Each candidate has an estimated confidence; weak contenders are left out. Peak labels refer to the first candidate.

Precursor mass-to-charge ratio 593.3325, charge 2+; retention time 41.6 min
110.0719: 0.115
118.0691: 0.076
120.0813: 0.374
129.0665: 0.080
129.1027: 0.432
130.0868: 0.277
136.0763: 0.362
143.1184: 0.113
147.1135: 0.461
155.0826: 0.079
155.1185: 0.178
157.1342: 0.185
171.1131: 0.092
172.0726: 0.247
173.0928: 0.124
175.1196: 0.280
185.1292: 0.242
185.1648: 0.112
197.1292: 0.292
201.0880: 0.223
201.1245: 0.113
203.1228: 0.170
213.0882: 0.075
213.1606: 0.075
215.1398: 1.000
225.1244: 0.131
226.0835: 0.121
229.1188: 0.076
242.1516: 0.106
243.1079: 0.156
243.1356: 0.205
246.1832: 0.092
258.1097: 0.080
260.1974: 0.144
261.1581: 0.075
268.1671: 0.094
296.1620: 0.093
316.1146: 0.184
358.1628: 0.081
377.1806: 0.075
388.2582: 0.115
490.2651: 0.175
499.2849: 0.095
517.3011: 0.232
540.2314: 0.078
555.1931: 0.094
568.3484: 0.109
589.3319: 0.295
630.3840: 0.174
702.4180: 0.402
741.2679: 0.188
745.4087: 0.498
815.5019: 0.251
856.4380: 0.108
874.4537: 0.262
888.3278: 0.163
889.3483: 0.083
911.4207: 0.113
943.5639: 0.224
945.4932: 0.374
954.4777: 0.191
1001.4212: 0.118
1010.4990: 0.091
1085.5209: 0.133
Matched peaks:
mz,ion
172.0726,b_2
175.1196,y_1
226.0835,b_3-17
243.1079,b_3
377.1806,y_3
490.2651,y_4
499.2849,y_9-17^2
589.3319,y_5
702.4180,y_6
815.5019,y_7
943.5639,y_8
Candidate: NGAQLLVLSDR (99%)
Calculated mass: 1184.6513 Da | Explained intensity: 19% | Measured neutral mass: 1184.650 Da | Order not shown by the fragments: N1-G2, S9-D10
Probably co-isolated: ELAEDIEQLK (2+, m/z 594.31): y_1 147.1135, b_2 243.1356, y_2 260.1974, y_3 388.2582, y_4 517.3011, y_5 630.3840, y_6 745.4087, y_7 874.4537, y_8 945.4932

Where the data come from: The protease here was trypsin. The data were collected using HCD fragmentation.